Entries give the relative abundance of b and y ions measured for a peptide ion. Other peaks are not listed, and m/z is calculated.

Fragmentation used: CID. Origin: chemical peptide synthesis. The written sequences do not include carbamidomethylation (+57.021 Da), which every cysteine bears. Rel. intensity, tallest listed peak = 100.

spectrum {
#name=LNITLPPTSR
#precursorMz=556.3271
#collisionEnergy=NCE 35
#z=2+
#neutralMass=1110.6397
# mass	rel_int	assignment
175.119	5	y1
228.134	45	b2
262.151	4	y2
279.156	1	y5 2+
341.218	43	b3
363.199	4	y3
386.222	1	y7 2+
442.266	60	b4
460.251	13	y4
499.785	3	y9 2+
652.403	4	b6
670.388	58	y6
749.456	1	b7
771.436	100	y7
850.503	5	b8
884.520	40	y8
937.535	2	b9
998.563	1	y9
}

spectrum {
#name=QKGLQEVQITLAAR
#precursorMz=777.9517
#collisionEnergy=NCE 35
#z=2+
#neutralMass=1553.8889
# mass	rel_int	assignment
246.156	7	y2
257.161	3	b2
314.182	3	b3
317.193	20	y3
392.222	1	b7 2+
427.266	5	b4
430.277	23	y4
436.272	1	y8 2+
456.251	1	b8 2+
531.325	65	y5
555.325	7	b5
563.317	2	b10 2+
619.859	2	b11 2+
621.364	3	y11 2+
644.409	41	y6
655.377	7	b12 2+
684.367	9	b6
690.896	3	b13 2+
713.922	29	y13 2+
772.468	53	y7
783.436	2	b7
871.536	79	y8
911.495	6	b8
1000.579	90	y9
1024.579	12	b9
1125.626	4	b10
1128.637	72	y10
1238.710	7	b11
1241.721	12	y11
1298.743	100	y12
1309.747	5	b12
1380.785	6	b13
1426.838	1	y13
}

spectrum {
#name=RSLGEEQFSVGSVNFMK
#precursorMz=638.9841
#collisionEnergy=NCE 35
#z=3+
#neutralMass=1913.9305
# mass	rel_int	assignment
179.116	2	b3 2+
213.114	3	y3 2+
244.140	5	b2
270.136	1	y4 2+
272.148	2	b5 2+
278.153	3	y2
357.224	1	b3
363.186	1	y6 2+
391.697	2	y7 2+
400.698	4	b7 2+
414.246	1	b4
425.222	12	y3
441.231	6	y8 2+
474.233	23	b8 2+
484.747	9	y9 2+
517.749	28	b9 2+
539.265	13	y4
543.289	9	b5
558.281	100	y10 2+
567.283	65	b10 2+
595.794	23	b11 2+
622.311	25	y11 2+
672.331	4	b6
725.365	19	y6
745.865	7	b14 2+
751.353	2	y13 2+
779.864	2	y14 2+
782.387	78	y7
800.390	21	b7
819.400	16	b15 2+
836.406	18	y15 2+
881.455	8	y8
884.920	12	b16 2+
947.458	6	b8
968.487	12	y9
1034.490	4	b9
1115.555	2	y10
1133.559	1	b10
1190.580	1	b11
}

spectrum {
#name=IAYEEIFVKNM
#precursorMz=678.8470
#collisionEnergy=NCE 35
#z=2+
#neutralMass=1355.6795
# mass	rel_int	assignment
264.101	36	y2
348.192	2	b3
376.212	1	y6 2+
392.196	56	y3
477.234	3	b4
491.265	20	y4
505.255	1	y8 2+
547.300	6	b9 2+
586.786	11	y9 2+
604.322	66	b10 2+
606.277	10	b5
622.305	2	y10 2+
638.333	25	y5
719.361	23	b6
751.417	7	y6
866.429	26	b7
880.460	9	y7
965.498	100	b8
1009.502	5	y8
1093.593	55	b9
1172.566	9	y9
1207.636	15	b10
1243.603	1	y10
}

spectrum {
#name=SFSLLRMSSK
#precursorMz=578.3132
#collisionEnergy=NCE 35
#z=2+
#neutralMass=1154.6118
# mass	rel_int	assignment
234.145	14	y2
235.108	25	b2
321.177	14	y3
322.140	39	b3
361.205	1	y6 2+
418.228	7	b7 2+
435.224	5	b4
452.217	40	y4
461.263	80	y8 2+
461.744	25	b8 2+
505.260	8	b9 2+
534.797	43	y9 2+
548.308	14	b5
608.318	43	y5
704.409	40	b6
721.403	67	y6
834.487	100	y7
835.449	67	b7
921.519	87	y8
922.482	73	b8
1009.514	41	b9
}

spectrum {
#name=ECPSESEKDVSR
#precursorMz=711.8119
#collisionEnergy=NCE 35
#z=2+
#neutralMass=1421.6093
# mass	rel_int	assignment
262.151	2	y2
290.081	6	b2
361.219	14	y3
387.133	1	b3
410.712	1	y7 2+
474.165	1	b4
474.192	1	b8 2+
475.233	1	y8 2+
476.246	7	y4
518.749	2	y9 2+
567.275	100	y10 2+
581.240	1	b10 2+
603.208	3	b5
604.341	8	y5
647.291	29	y11 2+
690.240	1	b6
733.384	3	y6
819.283	2	b7
820.416	17	y7
947.378	1	b8
949.458	5	y8
1036.491	4	y9
1062.404	8	b9
1133.543	53	y10
1161.473	1	b10
1248.505	1	b11
1293.574	1	y11
}

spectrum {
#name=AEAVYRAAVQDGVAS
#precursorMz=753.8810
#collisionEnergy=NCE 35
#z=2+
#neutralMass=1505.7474
# mass	rel_int	assignment
272.124	2	b3
276.155	1	y3
333.177	1	y4
371.193	1	b4
381.201	1	b7 2+
416.719	1	b8 2+
448.204	3	y5
466.253	1	b9 2+
487.257	1	y10 2+
530.283	1	b10 2+
534.256	1	b5
576.262	17	y6
587.796	4	b11 2+
616.307	41	b12 2+
618.323	1	y12 2+
665.841	100	b13 2+
675.331	9	y7
690.357	8	b6
701.360	73	b14 2+
718.362	1	y14 2+
746.368	1	y8
761.394	2	b7
817.405	3	y9
832.431	14	b8
931.500	31	b9
973.506	2	y10
1059.558	12	b10
1136.569	3	y11
1174.585	6	b11
1231.607	4	b12
1235.638	1	y12
1306.675	1	y13
1330.675	5	b13
}

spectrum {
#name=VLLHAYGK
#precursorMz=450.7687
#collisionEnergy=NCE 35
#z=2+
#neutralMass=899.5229
# mass	rel_int	assignment
147.113	2	y1
204.134	3	y2
213.160	30	b2
232.155	1	b4 2+
288.150	5	y5 2+
326.244	5	b3
344.692	53	y6 2+
349.205	1	b6 2+
367.198	8	y3
377.716	1	b7 2+
401.235	23	y7 2+
438.235	18	y4
463.303	4	b4
534.340	4	b5
575.294	44	y5
688.378	100	y6
697.403	6	b6
754.425	7	b7
801.462	8	y7
}

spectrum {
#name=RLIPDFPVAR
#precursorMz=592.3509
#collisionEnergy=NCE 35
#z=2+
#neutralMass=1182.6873
# mass	rel_int	assignment
175.119	50	y1
246.156	10	y2
270.192	19	b2
295.176	2	y5 2+
298.182	3	b5 2+
345.224	10	y3
371.716	5	b6 2+
383.277	62	b3
401.216	12	y7 2+
420.242	17	b7 2+
442.277	38	y4
457.758	10	y8 2+
469.777	10	b8 2+
480.329	31	b4
505.295	7	b9 2+
514.300	9	y9 2+
589.346	7	y5
595.356	30	b5
704.373	10	y6
742.425	100	b6
801.425	93	y7
839.477	2	b7
914.509	28	y8
938.546	37	b8
1009.583	74	b9
1027.594	57	y9
}

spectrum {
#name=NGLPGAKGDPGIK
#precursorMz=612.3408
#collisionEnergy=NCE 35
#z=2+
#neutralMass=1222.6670
# mass	rel_int	assignment
172.072	1	b2
260.197	1	y2
285.156	6	b3
317.218	1	y3
319.685	1	b7 2+
348.195	1	b8 2+
382.208	1	b4
393.229	2	y8 2+
414.271	100	y4
439.230	1	b5
454.235	1	b10 2+
470.267	14	y10 2+
482.746	1	b11 2+
510.267	1	b6
529.298	1	y5
539.288	1	b12 2+
555.319	1	y12 2+
586.320	2	y6
638.362	1	b7
695.383	1	b8
714.414	1	y7
785.452	1	y8
810.410	97	b9
842.473	1	y9
907.463	1	b10
939.526	20	y10
964.485	1	b11
1052.610	1	y11
1077.569	1	b12
}

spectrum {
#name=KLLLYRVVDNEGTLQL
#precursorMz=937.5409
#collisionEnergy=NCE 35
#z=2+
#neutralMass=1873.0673
# mass	rel_int	assignment
260.160	1	y2
355.270	1	b3
373.245	1	y3
468.354	2	b4
474.292	1	y4
493.331	1	b8 2+
531.314	2	y5
550.845	1	b9 2+
622.336	1	y11 2+
631.418	3	b5
660.356	2	y6
672.388	2	b11 2+
700.898	1	b12 2+
703.867	1	y12 2+
751.422	11	b13 2+
760.409	1	y13 2+
774.399	9	y7
787.519	5	b6
807.964	34	b14 2+
816.951	11	y14 2+
871.994	100	b15 2+
873.493	4	y15 2+
886.587	7	b7
889.426	4	y8
985.656	27	b8
988.495	2	y9
1087.563	1	y10
1100.683	29	b9
1214.726	6	b10
1243.664	3	y11
1343.768	14	b11
1400.790	4	b12
1406.727	4	y12
1501.837	6	b13
1519.812	3	y13
1614.921	13	b14
1632.896	2	y14
1742.980	1	b15
1745.980	1	y15
}

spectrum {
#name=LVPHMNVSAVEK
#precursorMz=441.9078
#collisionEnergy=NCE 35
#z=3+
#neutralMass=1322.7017
# mass	rel_int	assignment
147.113	1	y1
188.116	1	y3 2+
213.160	17	b2
223.634	1	y4 2+
224.139	1	b4 2+
267.150	1	y5 2+
276.155	1	y2
289.660	1	b5 2+
310.213	1	b3
316.684	2	y6 2+
373.706	1	y7 2+
375.224	2	y3
396.215	1	b7 2+
446.261	1	y4
447.271	1	b4
475.250	1	b9 2+
524.784	1	b10 2+
533.293	4	y5
556.282	100	y10 2+
578.312	1	b5
605.816	3	y11 2+
632.361	2	y6
692.355	1	b6
746.404	1	y7
877.445	1	y8
878.455	1	b8
949.492	1	b9
1014.504	1	y9
}

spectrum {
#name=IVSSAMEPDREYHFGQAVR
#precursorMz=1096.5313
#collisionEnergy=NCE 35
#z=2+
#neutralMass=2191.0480
# mass	rel_int	assignment
345.224	2	y3
387.224	1	b4
458.261	3	b5
473.283	3	y4
530.305	11	y5
543.766	1	b10 2+
553.773	1	y9 2+
589.301	4	b6
608.287	5	b11 2+
631.823	100	y10 2+
677.373	15	y6
689.337	2	y11 2+
689.819	2	b12 2+
718.344	9	b7
737.863	92	y12 2+
758.348	6	b13 2+
802.384	4	y13 2+
814.432	23	y7
815.397	28	b8
831.883	7	b14 2+
860.393	6	b15 2+
867.904	9	y14 2+
903.423	14	y15 2+
924.423	21	b16 2+
930.424	7	b9
946.939	10	y16 2+
959.941	18	b17 2+
977.495	45	y8
990.455	8	y17 2+
1009.475	16	b18 2+
1039.989	2	y18 2+
1086.525	9	b10
1106.538	23	y9
1215.567	23	b11
1262.639	37	y10
1377.666	2	y11
1378.631	15	b12
1474.719	3	y12
1515.690	18	b13
1603.761	1	y13
1662.758	8	b14
1719.780	5	b15
1734.802	1	y14
1805.839	1	y15
1847.838	2	b16
1892.871	1	y16
1918.875	2	b17
1979.903	1	y17
}